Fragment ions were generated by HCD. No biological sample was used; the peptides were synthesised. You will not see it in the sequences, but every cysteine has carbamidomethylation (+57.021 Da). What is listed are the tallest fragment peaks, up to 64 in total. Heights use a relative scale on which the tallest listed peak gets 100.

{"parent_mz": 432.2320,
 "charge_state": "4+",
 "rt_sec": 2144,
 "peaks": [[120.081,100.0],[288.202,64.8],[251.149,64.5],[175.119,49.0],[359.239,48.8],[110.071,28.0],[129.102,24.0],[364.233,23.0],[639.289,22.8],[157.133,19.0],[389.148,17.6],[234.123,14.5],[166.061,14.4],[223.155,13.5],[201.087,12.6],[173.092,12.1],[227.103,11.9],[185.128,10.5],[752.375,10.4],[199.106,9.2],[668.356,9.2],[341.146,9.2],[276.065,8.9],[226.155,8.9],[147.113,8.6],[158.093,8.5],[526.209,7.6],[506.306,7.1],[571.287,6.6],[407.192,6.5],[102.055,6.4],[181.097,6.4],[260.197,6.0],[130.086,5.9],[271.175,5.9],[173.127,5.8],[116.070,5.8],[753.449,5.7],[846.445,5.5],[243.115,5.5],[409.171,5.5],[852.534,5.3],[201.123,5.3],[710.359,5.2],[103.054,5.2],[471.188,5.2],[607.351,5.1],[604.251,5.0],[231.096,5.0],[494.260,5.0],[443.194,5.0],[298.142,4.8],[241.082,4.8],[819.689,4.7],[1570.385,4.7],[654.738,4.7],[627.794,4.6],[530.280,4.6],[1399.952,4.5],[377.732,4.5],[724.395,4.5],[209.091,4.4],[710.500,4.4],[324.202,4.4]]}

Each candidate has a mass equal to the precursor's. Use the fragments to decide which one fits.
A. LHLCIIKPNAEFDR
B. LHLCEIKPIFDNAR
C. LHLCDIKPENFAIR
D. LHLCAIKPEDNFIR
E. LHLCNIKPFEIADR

The answer is LHLCDIKPENFAIR, option C. For the b and y ions, the match counts are 3 for A, 4 for B, 9 for C, 4 for D and 4 for E.

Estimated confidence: 0.99
What each peak is: 120.08: imm F, 288.20: y2, 251.15: b2, 175.12: y1, 359.24: y3, 110.07: imm H, 364.23: b3, 639.29: b5, 157.13: internal AI-CO, 389.15: internal LCD, 223.16: a2, 227.10: internal PE, 185.13: internal AI, 752.38: b6, 199.11: internal PE-CO, 341.15: internal PEN, 276.07: internal CD, 226.16: internal KP, 158.09: y1-NH3, 526.21: internal HLCD, 506.31: y4, 102.06: imm E, 271.18: y2-NH3, 846.45: y7, 209.09: internal PE-H2O